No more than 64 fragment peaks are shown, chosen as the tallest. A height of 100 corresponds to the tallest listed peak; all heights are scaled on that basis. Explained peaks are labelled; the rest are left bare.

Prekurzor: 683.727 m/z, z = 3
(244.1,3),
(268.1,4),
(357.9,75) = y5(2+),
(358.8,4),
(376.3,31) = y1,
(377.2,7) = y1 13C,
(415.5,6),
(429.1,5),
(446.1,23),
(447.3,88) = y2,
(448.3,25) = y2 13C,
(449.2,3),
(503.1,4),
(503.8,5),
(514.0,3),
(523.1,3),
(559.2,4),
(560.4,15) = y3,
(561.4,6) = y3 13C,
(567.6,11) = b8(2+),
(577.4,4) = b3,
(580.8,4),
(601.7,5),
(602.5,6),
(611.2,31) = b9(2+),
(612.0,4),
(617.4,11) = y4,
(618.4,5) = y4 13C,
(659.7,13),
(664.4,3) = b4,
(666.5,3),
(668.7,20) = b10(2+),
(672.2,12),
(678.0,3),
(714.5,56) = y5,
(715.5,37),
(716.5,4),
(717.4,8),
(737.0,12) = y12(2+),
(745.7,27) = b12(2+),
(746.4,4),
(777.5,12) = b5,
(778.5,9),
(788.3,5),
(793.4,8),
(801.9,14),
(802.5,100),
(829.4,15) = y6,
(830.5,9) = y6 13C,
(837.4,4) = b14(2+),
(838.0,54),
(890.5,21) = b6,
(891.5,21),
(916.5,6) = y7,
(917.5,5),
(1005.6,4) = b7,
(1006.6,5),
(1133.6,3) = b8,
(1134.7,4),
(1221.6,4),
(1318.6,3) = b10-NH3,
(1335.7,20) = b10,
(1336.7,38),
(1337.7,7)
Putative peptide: [TMT6plex]-VTFSLLDQSDPGLAK[TMT6plex]
Reliability: 0.99
PTMs: a TMT 6/10/11-plex tag on the N-terminus and a TMT 6/10/11-plex tag on K15 | Calculated mass: 2048.1560 Da | Order taken from the database: V1-F3

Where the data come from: The sample was prepared from Homo sapiens. Conditions of this sample: run type: fraction series; strain: Jurkat; material: cells; health: T-cell acute lymphoblastic leukemia cell line; time: 4 hours; tmt channels: vehicle (DMSO) x3, ALV1 1 µM, ALV2 1 µM; fraction: 2. The proteins were cleaved with trypsin. Instrument and fragmentation method: Orbitrap Fusion Lumos, CID. Fragment masses are of low resolution, good to about 0.5 m/z.